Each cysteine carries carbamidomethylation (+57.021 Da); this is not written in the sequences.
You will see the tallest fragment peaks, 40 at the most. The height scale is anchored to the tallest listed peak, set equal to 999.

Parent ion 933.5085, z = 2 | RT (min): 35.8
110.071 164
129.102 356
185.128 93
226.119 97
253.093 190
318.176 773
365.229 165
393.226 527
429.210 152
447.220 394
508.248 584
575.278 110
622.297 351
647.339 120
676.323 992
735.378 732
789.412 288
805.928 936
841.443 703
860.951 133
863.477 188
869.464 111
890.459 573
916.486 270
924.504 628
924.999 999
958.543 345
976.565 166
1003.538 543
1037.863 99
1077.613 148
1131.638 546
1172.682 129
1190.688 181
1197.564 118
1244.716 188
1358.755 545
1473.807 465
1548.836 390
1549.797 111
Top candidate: LAAHDNLKLTITQEGNK [0.99]
Molecular formula: C80H136N24O27
Precursor error: +0.9 ppm
Explained intensity: 93%
Source protein: Fatty acid-binding protein, intestinal (FABP2, P12104)
Protein's organism: Homo sapiens
Neutral mass: 1865.002 Da
Residues the ladder does not order: L1-A2, G15-K17
Marked peaks: 318.176 y3, 447.220 y4, 575.278 y5, 676.323 y6, 789.412 y7, 890.459 y8, 1003.538 y9, 1131.638 y10, 1244.716 y11, 1358.755 y12, 1473.807 y13, 805.928 y14(2+), 841.443 y15(2+), 185.128 b2, 393.226 b4, 508.248 b5, 622.297 b6, 735.378 b7, 863.477 b8, 976.565 b9, 1077.613 b10, 1190.688 b11, 1548.836 b14, 129.102 y1-18, 429.210 y4-18, 958.543 b9-18, 1172.682 b11-18, 365.229 a4, 924.504 p-18(2+), 924.999 p-17(2+), 253.093 internal-HD, 110.071 immonium H

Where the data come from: Sample: Homo sapiens. Digested with trypsin. Fragmented by HCD.